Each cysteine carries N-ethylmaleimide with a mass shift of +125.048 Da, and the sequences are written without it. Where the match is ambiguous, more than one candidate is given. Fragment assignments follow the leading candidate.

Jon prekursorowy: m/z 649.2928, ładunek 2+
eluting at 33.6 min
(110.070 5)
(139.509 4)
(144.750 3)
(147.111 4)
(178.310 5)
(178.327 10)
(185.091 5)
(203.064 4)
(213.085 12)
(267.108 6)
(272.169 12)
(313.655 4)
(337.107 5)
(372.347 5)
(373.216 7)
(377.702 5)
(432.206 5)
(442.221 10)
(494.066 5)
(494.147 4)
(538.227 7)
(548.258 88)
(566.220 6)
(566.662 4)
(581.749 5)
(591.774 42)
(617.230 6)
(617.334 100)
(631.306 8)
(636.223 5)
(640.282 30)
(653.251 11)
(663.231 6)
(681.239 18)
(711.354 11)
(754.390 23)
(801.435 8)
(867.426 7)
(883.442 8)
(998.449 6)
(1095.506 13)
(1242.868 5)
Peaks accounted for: {"272.169": "y2", "373.216": "y3", "617.334": "y5", "754.390": "y6", "377.702": "y6++", "883.442": "y7", "442.221": "y7++", "998.449": "y8", "1095.506": "y9", "548.258": "y9++", "591.774": "y10++", "203.064": "b2", "681.239": "b6", "663.231": "b6-H2O", "640.282": "prec-H2O++", "185.091": "internal-SP", "213.085": "internal-PD", "267.108": "internal-EH", "110.070": "immonium H"}
Candidate peptides: {"DSPDEHPFTPR": "very high"}
PTMs: none | Molecular formula: C56H80N16O20 | Precursor mass error: -1.9 ppm | Intensity explained: 75% | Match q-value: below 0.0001 | Measured neutral mass: 1296.571 Da | Cleavage: one end was not made by the enzyme | Residues the ladder does not order: P7-F8, P10-R11

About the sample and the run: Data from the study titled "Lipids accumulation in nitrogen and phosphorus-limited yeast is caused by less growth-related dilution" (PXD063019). The study covers Yarrowia lipolytica and Rhodotorula toruloides. Sample conditions: strain: IFO0880; material: cells; method: label-free data-dependent acquisition, Orbitrap Fusion Lumos. Digest: trypsin. The fragmentation method was HCD.